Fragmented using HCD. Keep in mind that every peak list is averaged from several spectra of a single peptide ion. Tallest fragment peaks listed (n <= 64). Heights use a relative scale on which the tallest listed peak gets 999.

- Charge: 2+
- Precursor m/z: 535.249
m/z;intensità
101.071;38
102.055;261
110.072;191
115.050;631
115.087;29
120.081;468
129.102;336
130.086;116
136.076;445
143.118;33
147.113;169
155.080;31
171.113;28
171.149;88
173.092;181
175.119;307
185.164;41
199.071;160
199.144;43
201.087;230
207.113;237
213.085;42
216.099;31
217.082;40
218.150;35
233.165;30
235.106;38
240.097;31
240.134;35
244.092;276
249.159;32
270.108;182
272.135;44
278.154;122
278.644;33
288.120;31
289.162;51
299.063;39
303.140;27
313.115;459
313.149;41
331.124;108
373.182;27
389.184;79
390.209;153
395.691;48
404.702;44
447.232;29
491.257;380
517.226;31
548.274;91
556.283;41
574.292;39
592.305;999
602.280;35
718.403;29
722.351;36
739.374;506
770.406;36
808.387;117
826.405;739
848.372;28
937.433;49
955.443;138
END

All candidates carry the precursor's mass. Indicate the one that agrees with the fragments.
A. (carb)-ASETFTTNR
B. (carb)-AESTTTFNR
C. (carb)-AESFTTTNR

C; (carb)-AESFTTTNR. Number of matched b and y ions: 8 for A, 8 for B and 11 for C.

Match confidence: 0.99
Labelled peaks: 175.12 (y1); 289.16 (y2); 390.21 (y3); 491.26 (y4); 592.31 (y5); 739.37 (y6); 826.41 (y7); 955.44 (y8); 115.05 (b1); 244.09 (b2); 331.12 (b3); 272.14 (y2-NH3); 373.18 (y3-NH3); 574.29 (y5-H2O); 722.35 (y6-NH3); 808.39 (y7-H2O); 404.70 (y7-H2O++); 937.43 (y8-H2O); 313.12 (b3-H2O); 216.10 (a2); 199.07 (int. ES-H2O); 207.11 (int. SF-CO); 217.08 (int. ES); 235.11 (int. SF); 102.06 (Imm-E); 120.08 (Imm-F)